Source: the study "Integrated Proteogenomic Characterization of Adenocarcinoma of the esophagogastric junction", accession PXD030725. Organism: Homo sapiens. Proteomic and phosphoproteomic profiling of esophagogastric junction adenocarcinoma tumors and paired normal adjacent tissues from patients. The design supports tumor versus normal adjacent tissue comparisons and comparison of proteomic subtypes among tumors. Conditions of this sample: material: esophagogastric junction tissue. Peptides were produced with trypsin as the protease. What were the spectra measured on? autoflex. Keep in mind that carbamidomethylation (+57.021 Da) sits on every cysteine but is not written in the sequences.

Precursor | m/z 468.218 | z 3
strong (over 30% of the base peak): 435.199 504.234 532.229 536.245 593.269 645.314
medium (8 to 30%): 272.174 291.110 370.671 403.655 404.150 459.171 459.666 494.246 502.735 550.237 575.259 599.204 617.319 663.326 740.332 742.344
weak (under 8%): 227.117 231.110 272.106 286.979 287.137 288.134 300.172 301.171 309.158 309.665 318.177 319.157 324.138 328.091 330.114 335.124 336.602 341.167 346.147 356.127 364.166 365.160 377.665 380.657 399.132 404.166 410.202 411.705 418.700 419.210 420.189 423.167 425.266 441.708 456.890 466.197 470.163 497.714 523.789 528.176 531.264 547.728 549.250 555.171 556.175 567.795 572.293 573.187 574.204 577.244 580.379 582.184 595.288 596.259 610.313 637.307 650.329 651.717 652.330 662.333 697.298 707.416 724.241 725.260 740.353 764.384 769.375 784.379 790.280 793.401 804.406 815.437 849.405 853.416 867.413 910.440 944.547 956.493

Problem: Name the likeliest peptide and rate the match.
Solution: EPHWLFGTMER
ID confidence: 99%

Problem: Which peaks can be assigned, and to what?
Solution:
* 287.137 = y(2)-NH3+
* 288.134 = y(5)-H2O++
* 318.177 = int. LFG
* 346.147 = b(3)-H2O+
* 370.671 = y(6)++
* 418.700 = y(7)-NH3++
* 435.199 = y(3)+
* 532.229 = b(4)-H2O+
* 536.245 = y(4)+
* 550.237 = b(4)+
* 575.259 = y(5)-H2O+
* 593.269 = y(5)+
* 637.307 = y(10)++
* 645.314 = b(5)-H2O+
* 663.326 = b(5)+
* 740.332 = y(6)+
* 849.405 = b(7)-H2O+
* 853.416 = y(7)+
* 867.413 = b(7)+